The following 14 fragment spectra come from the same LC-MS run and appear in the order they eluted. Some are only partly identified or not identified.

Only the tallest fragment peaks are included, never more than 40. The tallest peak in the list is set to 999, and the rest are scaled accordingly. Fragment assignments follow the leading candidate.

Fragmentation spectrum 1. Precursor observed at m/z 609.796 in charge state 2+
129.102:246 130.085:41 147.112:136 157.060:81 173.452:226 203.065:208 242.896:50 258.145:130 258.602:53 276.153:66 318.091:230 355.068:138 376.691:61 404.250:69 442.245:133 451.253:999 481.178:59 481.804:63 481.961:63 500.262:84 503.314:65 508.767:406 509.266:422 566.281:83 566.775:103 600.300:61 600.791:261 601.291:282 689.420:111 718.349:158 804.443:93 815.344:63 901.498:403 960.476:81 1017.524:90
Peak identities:
129.10: y(1)-H2O
130.09: y(1)-NH3
147.11: y(1)
203.07: b(2)
258.15: y(2)-H2O
276.15: y(2)
318.09: b(3)
404.25: y(3)
442.25: y(7)-H2O^2
451.25: y(7)^2
500.26: y(8)-NH3^2
503.31: y(4)
508.77: y(8)^2
509.27: y(8)^2 M+1
566.28: y(9)^2
600.79: parent-H2O^2
601.29: parent-NH3^2
689.42: y(5)
804.44: y(6)
815.34: b(7)
901.50: y(7)
Call: SDDPDK(cm)VKEK (fair, 75%)

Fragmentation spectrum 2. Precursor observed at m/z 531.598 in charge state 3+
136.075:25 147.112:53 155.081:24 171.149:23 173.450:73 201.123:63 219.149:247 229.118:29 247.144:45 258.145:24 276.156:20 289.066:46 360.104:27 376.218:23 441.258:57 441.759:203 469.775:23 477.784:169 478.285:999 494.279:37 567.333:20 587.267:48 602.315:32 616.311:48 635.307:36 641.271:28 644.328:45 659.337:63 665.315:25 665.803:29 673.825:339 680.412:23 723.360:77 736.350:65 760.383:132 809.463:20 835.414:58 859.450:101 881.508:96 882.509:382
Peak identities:
147.11: y(1)
219.15: a(2)
247.14: b(2)
258.15: y(2)-NH3
376.22: y(3)
602.32: y(5)
616.31: y(11)^2
659.34: y(6)
665.32: y(12)-NH3^2
673.83: y(12)^2
723.36: y(13)^2
760.38: y(7)
859.45: y(8)
Call: FVDDAK(cm)VTGPETQK (tentative, 60%)

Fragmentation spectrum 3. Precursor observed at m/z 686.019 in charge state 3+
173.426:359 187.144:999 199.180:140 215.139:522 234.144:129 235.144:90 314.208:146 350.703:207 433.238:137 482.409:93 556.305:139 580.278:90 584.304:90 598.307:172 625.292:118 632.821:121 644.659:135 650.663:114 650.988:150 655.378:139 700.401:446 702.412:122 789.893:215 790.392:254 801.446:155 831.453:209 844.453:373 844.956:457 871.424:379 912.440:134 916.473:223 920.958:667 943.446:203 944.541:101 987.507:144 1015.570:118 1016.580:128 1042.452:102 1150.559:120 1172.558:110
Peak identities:
187.14: a(2)
215.14: b(2)
234.14: y(2)
314.21: b(3)
350.70: y(7)^2
433.24: y(4)
700.40: y(7)
789.89: y(15)^2
790.39: y(15)^2 M+1
801.45: y(8)
871.42: y(16)^2
912.44: y(17)-NH3^2
916.47: y(9)
920.96: y(17)^2
987.51: y(10)
Call: TIVYGQDKYADTPAVQASK as its M+1 isotope (firm, 99%)

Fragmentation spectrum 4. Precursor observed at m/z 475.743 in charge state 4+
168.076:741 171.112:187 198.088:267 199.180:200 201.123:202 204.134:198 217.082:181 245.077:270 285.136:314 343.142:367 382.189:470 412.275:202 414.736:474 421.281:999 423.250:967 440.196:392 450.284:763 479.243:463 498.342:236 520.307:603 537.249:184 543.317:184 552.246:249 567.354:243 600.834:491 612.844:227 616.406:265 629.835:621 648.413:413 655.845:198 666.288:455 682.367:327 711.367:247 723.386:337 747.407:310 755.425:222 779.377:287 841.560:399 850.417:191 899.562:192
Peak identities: -
Call: none found

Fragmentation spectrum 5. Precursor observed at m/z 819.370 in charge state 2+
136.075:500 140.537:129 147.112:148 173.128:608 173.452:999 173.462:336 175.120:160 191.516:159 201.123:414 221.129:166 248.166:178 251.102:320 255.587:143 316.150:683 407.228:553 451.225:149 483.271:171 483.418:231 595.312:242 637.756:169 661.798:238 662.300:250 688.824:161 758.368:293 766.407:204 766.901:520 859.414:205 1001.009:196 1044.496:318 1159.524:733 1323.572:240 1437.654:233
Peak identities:
136.08: Y immonium
147.11: y(1)
173.13: a(2)
201.12: b(2)
251.10: int YS
316.15: b(3)
407.23: y(3)
595.31: y(5)
661.80: y(11)^2
662.30: y(11)^2 M+1
758.37: y(6)
859.41: y(7)
1044.50: y(9)
1159.52: y(10)
Call: SLDYN(deam)GQTYSTPYK (good, 90%)

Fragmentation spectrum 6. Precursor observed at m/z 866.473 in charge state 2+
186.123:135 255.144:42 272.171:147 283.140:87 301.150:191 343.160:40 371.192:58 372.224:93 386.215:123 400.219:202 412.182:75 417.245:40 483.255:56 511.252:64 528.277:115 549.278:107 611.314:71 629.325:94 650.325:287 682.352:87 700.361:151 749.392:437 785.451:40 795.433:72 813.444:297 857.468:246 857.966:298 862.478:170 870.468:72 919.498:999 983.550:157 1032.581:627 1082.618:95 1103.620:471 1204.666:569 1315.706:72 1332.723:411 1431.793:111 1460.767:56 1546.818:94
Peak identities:
186.12: b(2)
255.14: y(2)-NH3
272.17: y(2)
283.14: b(3)-H2O
301.15: b(3)
343.16: int DVQ
372.22: a(4)
386.22: y(3)
400.22: b(4)
511.25: b(5)-NH3
528.28: b(5)
549.28: y(4)
611.31: b(6)-H2O
629.33: b(6)
650.33: y(5)
682.35: b(7)-H2O
700.36: b(7)
749.39: y(6)
785.45: a(8)
795.43: b(8)-H2O
813.44: b(8)
857.47: parent-H2O^2
857.97: parent-NH3^2
862.48: y(7)
870.47: b(9)
919.50: y(8)
983.55: b(10)
1032.58: y(9)
1082.62: b(11)
1103.62: y(10)
1204.67: y(11)
1315.71: y(12)-NH3
1332.72: y(12)
1431.79: y(13)
1460.77: b(14)
1546.82: y(14)
Call: GKDVQTALGIVTYNPR (fair, 75%)

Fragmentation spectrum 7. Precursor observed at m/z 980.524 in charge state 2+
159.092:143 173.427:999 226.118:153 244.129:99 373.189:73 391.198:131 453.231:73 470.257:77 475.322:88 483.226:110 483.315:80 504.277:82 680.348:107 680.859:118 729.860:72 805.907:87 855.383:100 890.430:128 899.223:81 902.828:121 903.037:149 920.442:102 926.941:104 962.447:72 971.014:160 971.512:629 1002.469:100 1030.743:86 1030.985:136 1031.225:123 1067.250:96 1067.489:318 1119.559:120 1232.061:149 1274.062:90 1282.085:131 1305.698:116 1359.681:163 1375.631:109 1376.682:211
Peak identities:
453.23: b(4)-NH3
470.26: b(4)
504.28: y(4)
680.35: y(12)-NH3^2
890.43: y(7)
971.01: parent-H2O^2
971.51: parent-NH3^2
1119.56: y(9)
1359.68: y(12)-NH3
1376.68: y(12)
Call: QLEVIASVTKEEQESIR as its M+1 isotope (fair, 80%)

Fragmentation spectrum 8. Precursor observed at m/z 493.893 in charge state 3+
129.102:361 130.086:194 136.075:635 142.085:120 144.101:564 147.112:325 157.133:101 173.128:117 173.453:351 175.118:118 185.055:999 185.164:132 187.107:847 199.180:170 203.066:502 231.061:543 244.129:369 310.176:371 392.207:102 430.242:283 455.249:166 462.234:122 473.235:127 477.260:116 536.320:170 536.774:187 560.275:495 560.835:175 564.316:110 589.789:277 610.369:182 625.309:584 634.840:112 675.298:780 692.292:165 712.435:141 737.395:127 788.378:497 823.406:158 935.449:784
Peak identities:
129.10: y(1)-H2O
130.09: y(1)-NH3
136.08: Y immonium
147.11: y(1)
203.07: a(2)
231.06: b(2)
244.13: int GK(cm)
310.18: y(2)
462.23: int AGK(cm)F
473.24: y(3)
560.28: y(4)
589.79: y(9)^2
625.31: y(10)^2
675.30: y(5)
692.29: b(6)
788.38: y(6)
935.45: y(7)
Call: DDAGK(cm)FLDSYYK (fair, 75%)

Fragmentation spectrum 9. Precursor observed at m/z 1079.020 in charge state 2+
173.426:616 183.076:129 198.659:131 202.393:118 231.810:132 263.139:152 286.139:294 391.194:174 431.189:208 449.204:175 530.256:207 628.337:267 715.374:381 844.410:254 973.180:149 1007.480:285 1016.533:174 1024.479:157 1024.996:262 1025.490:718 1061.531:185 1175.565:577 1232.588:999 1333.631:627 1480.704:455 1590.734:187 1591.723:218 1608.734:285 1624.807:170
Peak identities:
263.14: int VY
286.14: b(3)
391.19: int YVQ
431.19: b(4)-H2O
449.20: b(4)
530.26: b(5)-H2O
628.34: y(5)
715.37: y(6)
844.41: y(7)
1007.48: y(8)
1175.57: y(10)
1232.59: y(11)
1333.63: y(12)
1480.70: y(13)
1590.73: y(14)-H2O
1591.72: y(14)-NH3
1608.73: y(14)
Call: EGVYVQFTGPAYESPQEVR as its M+1 isotope (firm, 99%)

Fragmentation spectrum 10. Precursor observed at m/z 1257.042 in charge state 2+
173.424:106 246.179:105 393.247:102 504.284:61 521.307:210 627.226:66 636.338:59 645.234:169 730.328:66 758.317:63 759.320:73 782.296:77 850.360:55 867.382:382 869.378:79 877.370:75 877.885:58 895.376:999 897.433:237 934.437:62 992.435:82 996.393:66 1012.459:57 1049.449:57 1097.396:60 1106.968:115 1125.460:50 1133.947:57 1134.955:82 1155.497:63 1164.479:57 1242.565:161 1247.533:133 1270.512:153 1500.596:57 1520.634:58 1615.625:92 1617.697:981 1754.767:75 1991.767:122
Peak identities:
246.18: y(2)
393.25: y(3)
504.28: y(4)-NH3
521.31: y(4)
627.23: b(6)-H2O
636.34: y(5)
645.23: b(6)
758.32: b(7)
759.32: b(7) M+1
867.38: a(8)
869.38: y(14)-NH3^2
877.37: b(8)-H2O
877.89: y(14)^2
895.38: b(8)
897.43: y(7)
934.44: y(15)^2
992.44: b(9)
996.39: b(17)^2
1012.46: y(8)
1049.45: y(17)^2
1106.97: y(18)^2
1125.46: b(19)-NH3^2
1133.95: b(19)^2
1155.50: b(10)
1164.48: y(19)^2
1242.57: y(10)
1247.53: parent-H2O^2
1270.51: b(11)
1500.60: b(13)
1520.63: y(12)
1615.63: b(14)
1617.70: y(13)
1754.77: y(14)
1991.77: b(17)
Call: LADDDDLHPYDTEDNFDQFVK as its M+1 isotope (firm, 99%)

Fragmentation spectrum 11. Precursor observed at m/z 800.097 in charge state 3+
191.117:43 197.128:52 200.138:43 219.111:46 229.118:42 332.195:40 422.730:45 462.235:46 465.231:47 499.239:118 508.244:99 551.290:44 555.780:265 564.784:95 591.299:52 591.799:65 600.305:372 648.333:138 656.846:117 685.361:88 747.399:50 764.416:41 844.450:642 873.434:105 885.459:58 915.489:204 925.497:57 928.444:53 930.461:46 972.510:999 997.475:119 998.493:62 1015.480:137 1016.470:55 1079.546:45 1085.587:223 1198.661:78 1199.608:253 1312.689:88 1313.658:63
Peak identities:
197.13: int PV
229.12: int DL
422.73: y(8)^2
462.24: y(4)
499.24: b(9)-H2O^2
508.24: b(9)^2
555.78: b(10)-H2O^2
564.78: b(10)^2
591.30: b(11)-H2O^2
591.80: b(11)-NH3^2
600.31: b(11)^2
648.33: y(6)
656.85: b(12)^2
685.36: b(6)
747.40: y(7)
844.45: y(8)
915.49: y(9)
928.44: b(8)
972.51: y(10)
997.48: b(9)-H2O
1015.48: b(9)
1085.59: y(11)
1199.61: b(11)
1312.69: b(12)
Call: RTQDLANESLALLGAPVSVEASR as its M+1 isotope (firm, 99%)

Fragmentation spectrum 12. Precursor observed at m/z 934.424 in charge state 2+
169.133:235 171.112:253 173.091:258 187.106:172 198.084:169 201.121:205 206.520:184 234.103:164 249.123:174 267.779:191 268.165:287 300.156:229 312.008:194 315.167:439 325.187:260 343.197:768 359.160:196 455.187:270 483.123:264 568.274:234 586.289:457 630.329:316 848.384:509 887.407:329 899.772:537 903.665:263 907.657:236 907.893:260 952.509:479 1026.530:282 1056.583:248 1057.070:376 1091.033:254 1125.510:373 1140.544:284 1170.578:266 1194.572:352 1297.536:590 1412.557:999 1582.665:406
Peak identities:
173.09: b(2)
268.17: b(3)-H2O
325.19: b(4)-H2O
343.20: b(4)
568.27: y(4)-H2O
586.29: y(4)
848.38: y(6)
1125.51: y(8)
1297.54: y(10)
1412.56: y(11)
1582.67: y(13)
Call: ATIGIDGDNYS(fo)FYFEK (good, 85%)

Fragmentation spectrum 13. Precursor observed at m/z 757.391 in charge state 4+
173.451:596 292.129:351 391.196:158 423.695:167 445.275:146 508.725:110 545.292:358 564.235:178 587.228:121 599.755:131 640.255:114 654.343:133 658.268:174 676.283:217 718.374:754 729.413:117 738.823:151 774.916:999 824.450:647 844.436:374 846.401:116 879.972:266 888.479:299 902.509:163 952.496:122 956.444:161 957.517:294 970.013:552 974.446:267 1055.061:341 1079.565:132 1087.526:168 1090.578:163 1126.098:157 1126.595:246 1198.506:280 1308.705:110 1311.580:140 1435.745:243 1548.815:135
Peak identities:
292.13: int YQ
391.20: int YQV
445.28: y(4)
587.23: b(6)-H2O
654.34: y(11)^2
658.27: b(7)-H2O
676.28: b(7)
718.37: y(13)^2
774.92: y(14)^2
824.45: y(15)^2
879.97: y(16)-NH3^2
888.48: y(16)^2
956.44: b(11)-H2O
970.01: y(17)^2
974.45: b(11)
1055.06: y(19)^2
1079.57: y(9)
1087.53: b(12)
1090.58: y(20)^2
1126.10: y(21)^2
1126.60: y(21)^2 M+1
1435.75: y(13)
1548.82: y(14)
Call: TTDEASAVAAGLYQVIGADIDDKYIAQVK as its M+1 isotope (good, 90%)

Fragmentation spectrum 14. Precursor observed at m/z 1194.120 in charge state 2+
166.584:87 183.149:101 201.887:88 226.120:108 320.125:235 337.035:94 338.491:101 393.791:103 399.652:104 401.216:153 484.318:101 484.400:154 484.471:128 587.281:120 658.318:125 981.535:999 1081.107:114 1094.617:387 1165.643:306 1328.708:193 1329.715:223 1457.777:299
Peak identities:
226.12: int PQ
401.22: y(3)
587.28: y(5)
658.32: y(6)
981.54: y(9)
1094.62: y(10)
1165.64: y(11)
1328.71: y(12)
1329.72: y(12) M+1
1457.78: y(13)
Call: GTDIGPQFLEYALPLIAGEPER as its M+1 isotope (good, 90%)

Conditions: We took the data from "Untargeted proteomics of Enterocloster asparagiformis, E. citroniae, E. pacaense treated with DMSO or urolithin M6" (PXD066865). Recorded for this sample: material: cell lysate; treatment: vehicle (DMSO); time: 4 h. Peptides were generated by digestion with trypsin. Instrument = Orbitrap Fusion.